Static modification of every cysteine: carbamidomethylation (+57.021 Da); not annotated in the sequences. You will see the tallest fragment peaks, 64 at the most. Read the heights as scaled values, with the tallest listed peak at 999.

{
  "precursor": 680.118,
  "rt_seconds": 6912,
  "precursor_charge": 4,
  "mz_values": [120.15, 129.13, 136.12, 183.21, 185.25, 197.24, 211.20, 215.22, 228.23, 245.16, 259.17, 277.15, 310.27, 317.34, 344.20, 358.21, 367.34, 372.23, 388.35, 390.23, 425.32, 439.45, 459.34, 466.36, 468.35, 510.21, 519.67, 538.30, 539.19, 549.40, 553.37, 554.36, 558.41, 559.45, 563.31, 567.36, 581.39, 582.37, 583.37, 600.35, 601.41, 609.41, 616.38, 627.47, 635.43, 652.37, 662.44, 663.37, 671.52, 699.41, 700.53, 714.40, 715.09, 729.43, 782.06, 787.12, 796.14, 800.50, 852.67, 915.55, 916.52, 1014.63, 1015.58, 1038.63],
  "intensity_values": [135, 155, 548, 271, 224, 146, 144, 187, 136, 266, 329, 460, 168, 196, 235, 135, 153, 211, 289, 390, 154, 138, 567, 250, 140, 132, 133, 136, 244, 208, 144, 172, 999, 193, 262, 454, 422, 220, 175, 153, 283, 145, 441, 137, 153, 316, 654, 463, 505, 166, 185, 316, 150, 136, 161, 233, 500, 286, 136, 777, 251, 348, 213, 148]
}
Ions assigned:
* 129.13 = y1-H2O
* 136.12 = Y immonium
* 277.15 = b2
* 317.34 = y3
* 372.23 = b3-H2O
* 388.35 = y4
* 390.23 = b3
* 459.34 = y5
* 558.41 = y6
* 559.45 = y6 isotope
* 600.35 = b5
* 671.52 = y7
* 699.41 = b6
* 714.40 = b12++
* 787.12 = b13-H2O++
* 796.14 = b13++
* 800.50 = y8
* 852.67 = b14++
* 915.55 = y9
* 916.52 = y9 isotope
* 1014.63 = y10
* 1015.58 = y10 isotope
Top candidate: EM(ox)LPIVDKPM(ox)IQYIVDEIVAAGIK
Confidence: 0.99
Alternatives: none in contention
Mods: oxidation on M2 and oxidation on M10; Calculated monoisotopic mass: 2716.4431 Da; Intensity explained: 46%; Cleavages seen: 14 of 23; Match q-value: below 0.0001; Precursor neutral mass: 2716.443 Da; Order taken from the database: E1-M2, P4-I5, D7-Q12, G22-K24

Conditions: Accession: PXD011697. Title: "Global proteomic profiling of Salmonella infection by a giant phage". Experimental condition: organism: Salmonella enterica serovar Typhimurium; material: cells; medium: M9CA medium with glucose. Digestion of the proteins employed trypsin. The data come from Orbitrap Fusion Lumos. Fragment masses are of low resolution, good to about 0.5 m/z.